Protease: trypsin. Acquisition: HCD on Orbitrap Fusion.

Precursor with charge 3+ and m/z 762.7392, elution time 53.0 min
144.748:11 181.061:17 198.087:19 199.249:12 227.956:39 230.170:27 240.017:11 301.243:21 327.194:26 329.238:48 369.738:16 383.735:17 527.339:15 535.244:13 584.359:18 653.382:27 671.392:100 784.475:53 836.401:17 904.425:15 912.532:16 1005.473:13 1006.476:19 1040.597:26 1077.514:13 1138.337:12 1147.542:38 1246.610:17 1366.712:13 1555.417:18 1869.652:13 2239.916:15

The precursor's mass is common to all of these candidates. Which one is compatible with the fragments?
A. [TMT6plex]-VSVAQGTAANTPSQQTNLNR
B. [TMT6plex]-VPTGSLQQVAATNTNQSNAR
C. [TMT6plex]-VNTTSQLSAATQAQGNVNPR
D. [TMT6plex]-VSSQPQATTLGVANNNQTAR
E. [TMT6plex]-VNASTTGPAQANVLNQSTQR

Option B: [TMT6plex]-VPTGSLQQVAATNTNQSNAR. Ion matches (b and y): 1 for A, 11 for B, 1 for C, 1 for D and 1 for E.

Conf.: near certain
Identified fragments: 230.170 = whole tag, 301.243 = a1, 329.238 = b1, 527.339 = b3, 584.359 = b4, 653.382 = b5-18, 671.392 = b5, 784.475 = b6, 904.425 = y8, 912.532 = b7, 1005.473 = y9, 1040.597 = b8, 1147.542 = y11, 1246.610 = y12